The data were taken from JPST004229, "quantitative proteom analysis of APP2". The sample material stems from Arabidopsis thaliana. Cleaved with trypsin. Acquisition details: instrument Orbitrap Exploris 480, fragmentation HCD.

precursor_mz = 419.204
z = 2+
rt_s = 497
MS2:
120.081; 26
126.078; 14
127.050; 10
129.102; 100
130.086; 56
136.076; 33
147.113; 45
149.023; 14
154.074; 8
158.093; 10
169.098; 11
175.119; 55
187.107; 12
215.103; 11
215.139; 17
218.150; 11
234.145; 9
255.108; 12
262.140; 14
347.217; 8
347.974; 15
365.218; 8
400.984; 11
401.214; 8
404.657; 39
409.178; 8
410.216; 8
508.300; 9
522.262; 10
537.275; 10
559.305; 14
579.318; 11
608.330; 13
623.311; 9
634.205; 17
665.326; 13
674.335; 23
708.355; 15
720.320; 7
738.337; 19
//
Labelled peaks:
- y1, 147.113
- y2, 262.140
- y3, 409.178
- y4, 522.262
- y5, 623.311
- y6, 738.337
- b2, 215.103
- y1-H2O, 129.102
- y1-NH3, 130.086
- y6-CH4SO, 674.335
- y6-H2O, 720.320
- a2, 187.107
Candidate sequences:
* VDTLM(ox)DK | near certain
Modifications: oxidation on M5
Matched intensity: 42%
Cleavages seen: 6 of 6
Measured neutral mass: 836.393 Da
Stretches of unproven order: none